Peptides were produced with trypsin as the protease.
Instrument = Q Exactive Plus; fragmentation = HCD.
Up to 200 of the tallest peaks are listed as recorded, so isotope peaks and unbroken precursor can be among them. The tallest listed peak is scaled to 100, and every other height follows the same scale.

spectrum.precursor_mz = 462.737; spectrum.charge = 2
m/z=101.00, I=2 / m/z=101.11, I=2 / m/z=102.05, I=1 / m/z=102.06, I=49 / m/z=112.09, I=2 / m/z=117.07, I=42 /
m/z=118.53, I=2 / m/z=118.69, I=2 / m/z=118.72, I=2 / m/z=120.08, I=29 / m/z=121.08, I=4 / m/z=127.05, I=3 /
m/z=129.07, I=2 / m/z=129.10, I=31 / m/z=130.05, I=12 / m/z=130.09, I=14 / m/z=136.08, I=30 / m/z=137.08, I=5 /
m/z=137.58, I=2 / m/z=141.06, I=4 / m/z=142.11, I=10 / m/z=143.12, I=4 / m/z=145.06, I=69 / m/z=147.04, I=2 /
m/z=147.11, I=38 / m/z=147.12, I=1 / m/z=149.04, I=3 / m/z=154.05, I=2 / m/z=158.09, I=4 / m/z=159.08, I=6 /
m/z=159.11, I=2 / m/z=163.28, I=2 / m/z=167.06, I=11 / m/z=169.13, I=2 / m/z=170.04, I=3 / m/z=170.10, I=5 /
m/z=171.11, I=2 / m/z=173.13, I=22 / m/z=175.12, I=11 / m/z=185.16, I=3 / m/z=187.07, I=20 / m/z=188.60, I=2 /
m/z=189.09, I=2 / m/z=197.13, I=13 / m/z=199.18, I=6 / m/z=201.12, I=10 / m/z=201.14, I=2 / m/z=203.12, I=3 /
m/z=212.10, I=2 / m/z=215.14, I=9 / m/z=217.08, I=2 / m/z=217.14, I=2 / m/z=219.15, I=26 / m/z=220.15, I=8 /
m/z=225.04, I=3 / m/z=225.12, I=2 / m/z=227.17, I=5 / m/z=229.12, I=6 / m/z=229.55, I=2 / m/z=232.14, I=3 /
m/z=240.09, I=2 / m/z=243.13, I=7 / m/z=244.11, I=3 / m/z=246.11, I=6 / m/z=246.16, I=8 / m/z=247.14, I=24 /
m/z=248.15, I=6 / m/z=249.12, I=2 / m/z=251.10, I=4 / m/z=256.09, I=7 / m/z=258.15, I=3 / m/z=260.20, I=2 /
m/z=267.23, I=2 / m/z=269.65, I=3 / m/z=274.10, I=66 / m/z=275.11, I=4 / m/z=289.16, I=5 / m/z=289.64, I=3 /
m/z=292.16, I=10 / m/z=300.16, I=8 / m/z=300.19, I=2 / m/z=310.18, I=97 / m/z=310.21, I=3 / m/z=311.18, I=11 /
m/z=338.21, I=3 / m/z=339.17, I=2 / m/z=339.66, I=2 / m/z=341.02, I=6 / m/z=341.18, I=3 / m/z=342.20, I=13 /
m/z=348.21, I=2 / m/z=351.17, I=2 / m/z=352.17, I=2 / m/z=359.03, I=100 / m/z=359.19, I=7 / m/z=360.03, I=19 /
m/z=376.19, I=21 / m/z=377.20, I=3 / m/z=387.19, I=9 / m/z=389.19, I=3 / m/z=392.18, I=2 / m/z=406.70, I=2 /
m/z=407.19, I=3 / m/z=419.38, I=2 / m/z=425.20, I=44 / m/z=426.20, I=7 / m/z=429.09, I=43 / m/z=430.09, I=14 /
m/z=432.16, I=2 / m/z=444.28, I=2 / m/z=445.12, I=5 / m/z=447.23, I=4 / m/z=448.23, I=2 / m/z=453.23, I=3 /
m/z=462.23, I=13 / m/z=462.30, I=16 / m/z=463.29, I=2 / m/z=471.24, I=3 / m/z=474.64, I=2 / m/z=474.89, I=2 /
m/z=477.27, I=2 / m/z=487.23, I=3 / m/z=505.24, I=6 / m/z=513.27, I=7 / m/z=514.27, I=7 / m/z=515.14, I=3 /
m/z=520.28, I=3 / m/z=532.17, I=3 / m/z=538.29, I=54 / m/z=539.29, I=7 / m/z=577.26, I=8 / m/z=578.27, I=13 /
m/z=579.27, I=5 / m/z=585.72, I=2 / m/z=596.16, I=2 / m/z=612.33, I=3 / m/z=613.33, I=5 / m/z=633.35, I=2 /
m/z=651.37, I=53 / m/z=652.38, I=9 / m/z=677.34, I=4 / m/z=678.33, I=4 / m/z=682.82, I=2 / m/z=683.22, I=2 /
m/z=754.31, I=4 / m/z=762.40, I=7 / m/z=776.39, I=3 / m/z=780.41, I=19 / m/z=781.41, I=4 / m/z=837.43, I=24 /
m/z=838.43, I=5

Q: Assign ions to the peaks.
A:
147.11 y1
310.18 y2
425.20 y3
538.29 y4
269.65 y4^2
651.37 y5
780.41 y6
837.43 y7
145.06 b2
274.10 b3
387.19 b4
129.10 y1-18
130.09 y1-17
292.16 y2-18
407.19 y3-18
520.28 y4-18
633.35 y5-18
762.40 y6-18
127.05 b2-18
256.09 b3-18
117.07 a2
246.11 a3
359.19 a4
159.08 internal-GE-28
187.07 internal-GE
199.18 internal-II-28
201.12 internal-ID-28
215.14 internal-EI-28
225.12 internal-EI-18
227.17 internal-II
229.12 internal-ID
243.13 internal-EI
300.16 internal-GEI
342.20 internal-IID
471.24 internal-EIID
101.11 K immonium
102.06 E immonium
136.08 Y immonium
137.08 Y immonium M+1
275.11 b3 M+1
311.18 y2 M+1
426.20 y3 M+1
539.29 y4 M+1
652.38 y5 M+1
838.43 y7 M+1

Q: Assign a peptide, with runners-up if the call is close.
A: SGEIIDYK (99%)

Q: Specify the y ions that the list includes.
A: y1, y2, y3, y4, y5, y6 and y7.

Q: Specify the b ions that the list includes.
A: b2, b3 and b4.